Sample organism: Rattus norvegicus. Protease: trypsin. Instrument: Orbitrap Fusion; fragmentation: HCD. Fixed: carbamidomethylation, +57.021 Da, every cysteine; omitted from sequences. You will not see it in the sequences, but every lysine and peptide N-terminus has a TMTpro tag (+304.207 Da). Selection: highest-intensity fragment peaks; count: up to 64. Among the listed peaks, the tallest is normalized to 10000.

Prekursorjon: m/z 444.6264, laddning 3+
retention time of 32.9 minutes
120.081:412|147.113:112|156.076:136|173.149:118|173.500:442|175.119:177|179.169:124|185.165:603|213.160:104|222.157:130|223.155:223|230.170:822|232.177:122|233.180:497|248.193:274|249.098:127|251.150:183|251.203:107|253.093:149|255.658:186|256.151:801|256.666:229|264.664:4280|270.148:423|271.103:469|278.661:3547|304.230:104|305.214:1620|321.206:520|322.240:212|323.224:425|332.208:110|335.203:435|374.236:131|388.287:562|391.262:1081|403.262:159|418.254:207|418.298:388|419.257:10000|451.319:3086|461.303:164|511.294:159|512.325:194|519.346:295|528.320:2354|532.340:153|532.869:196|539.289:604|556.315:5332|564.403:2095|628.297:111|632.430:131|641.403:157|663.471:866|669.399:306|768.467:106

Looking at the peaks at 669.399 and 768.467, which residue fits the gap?
The gap equals 99.068 and corresponds to valine (V), which has a residue mass of 99.068.

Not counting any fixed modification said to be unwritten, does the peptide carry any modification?
No.

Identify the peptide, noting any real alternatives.
GGHLVLK
Assignment confidence: 0.90

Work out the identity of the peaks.
int(LV-CO) (185.17); int(LV) (213.16); int(HL-CO) (223.16); int(HL) (251.15); b3 2+ (278.66); whole tag (305.21); b4 2+ (335.20); a2 (391.26); b2 (419.26); y1 (451.32); a3 (528.32); b3 (556.32); y2 (564.40); a4 (641.40); y3 (663.47); b4 (669.40); b5 (768.47)

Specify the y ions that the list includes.
y1, y2 and y3.

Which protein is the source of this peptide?
Transmembrane protein 143 (Tmem143, D3ZSD8), residues 243 to 249.